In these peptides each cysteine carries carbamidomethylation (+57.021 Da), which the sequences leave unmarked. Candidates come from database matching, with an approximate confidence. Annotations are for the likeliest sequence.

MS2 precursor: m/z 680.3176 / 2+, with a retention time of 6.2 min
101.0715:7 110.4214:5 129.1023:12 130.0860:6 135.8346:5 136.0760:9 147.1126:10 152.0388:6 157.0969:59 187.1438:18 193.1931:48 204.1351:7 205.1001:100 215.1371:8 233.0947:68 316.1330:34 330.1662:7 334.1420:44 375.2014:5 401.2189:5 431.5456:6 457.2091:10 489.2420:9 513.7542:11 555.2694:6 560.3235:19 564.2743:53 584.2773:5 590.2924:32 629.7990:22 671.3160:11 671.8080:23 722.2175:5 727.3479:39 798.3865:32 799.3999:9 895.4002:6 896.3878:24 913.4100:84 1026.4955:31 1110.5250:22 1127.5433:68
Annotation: 147.11 -> y(1) +K, 204.14 -> y(2) +G, 375.20 -> y(4) +GN, 489.24 -> y(5) +N, 590.29 -> y(6) +T, 727.35 -> y(7) +H, 798.39 -> y(8) +A, 913.41 -> y(9) +D, 457.21 -> y(9) 2+, 1026.50 -> y(10) +I, 513.75 -> y(10) 2+, 1127.54 -> y(11) +T, 564.27 -> y(11) 2+, 629.80 -> y(12) 2+ +M, 233.09 -> b(2) +TM, 334.14 -> b(3) +T, 129.10 -> y(1)-H2O, 130.09 -> y(1)-NH3, 895.40 -> y(9)-H2O, 896.39 -> y(9)-NH3, 1110.53 -> y(11)-NH3, 555.27 -> y(11)-H2O 2+, 316.13 -> b(3)-H2O, 205.10 -> a(2), 671.32 -> precursor-H2O 2+, 671.81 -> precursor-NH3 2+, 187.14 -> internal-TI-CO, 215.14 -> internal-TI, 330.17 -> internal-TID
Suggested sequence: TMTIDAHTNGNGK
ID confidence: confident
Alternative assignments: nothing close
Intensity explained: 81%
Species: Homo sapiens

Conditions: The sample comes from Homo sapiens. Fragmentation technique: HCD.